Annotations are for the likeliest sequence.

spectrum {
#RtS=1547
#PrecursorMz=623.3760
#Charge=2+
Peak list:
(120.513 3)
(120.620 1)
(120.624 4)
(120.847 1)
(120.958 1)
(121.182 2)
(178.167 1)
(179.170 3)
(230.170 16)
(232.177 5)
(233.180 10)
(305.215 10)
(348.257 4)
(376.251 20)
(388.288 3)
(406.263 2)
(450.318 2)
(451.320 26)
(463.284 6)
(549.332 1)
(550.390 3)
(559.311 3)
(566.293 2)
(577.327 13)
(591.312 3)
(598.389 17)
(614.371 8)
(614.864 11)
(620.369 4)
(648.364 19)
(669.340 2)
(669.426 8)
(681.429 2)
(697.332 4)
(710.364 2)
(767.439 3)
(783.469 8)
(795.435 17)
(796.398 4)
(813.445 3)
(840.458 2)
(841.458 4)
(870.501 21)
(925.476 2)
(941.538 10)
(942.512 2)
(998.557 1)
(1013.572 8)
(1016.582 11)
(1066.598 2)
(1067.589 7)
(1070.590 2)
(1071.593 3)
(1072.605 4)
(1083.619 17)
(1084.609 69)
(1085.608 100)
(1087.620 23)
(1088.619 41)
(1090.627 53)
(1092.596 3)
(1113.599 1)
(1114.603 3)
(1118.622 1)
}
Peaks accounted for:
y1 +K(+304.21) 451.320
y2 +F 598.389
y3 +A 669.426
y5 +GG 783.469
b1 +(+304.21)-T 406.263
b2 +G 463.284
b4 +GG 577.327
b5 +A 648.364
b6 +F 795.435
b4-H2O 559.311
a4 549.332
a5 620.369
a6 767.439
p-H2O^2+ 614.371
p-NH3^2+ 614.864
cleaved tag 305.215
Putative IDs:
1. (+304.21)-TGGGAFK(+304.21)	fairly high, 95%
Monoisotopic mass: 1244.7374 Da; Mass error: +0.0 ppm; Explained intensity: 24%; Bonds covered: 5 of 6; From protein: Pantothenate kinase 1 (Pank1, Q8K4K6); Protein positions: 289-295; Species: Mus musculus; Termini: one end was not made by the enzyme; Residues whose order the peaks leave open: none

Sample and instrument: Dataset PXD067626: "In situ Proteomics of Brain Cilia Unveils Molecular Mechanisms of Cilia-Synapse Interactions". Sample species: Mus musculus. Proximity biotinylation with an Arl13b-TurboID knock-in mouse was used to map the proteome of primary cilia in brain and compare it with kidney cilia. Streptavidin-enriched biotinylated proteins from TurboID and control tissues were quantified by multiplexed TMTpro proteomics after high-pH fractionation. enzyme=trypsin. Ion dissociation was performed by HCD.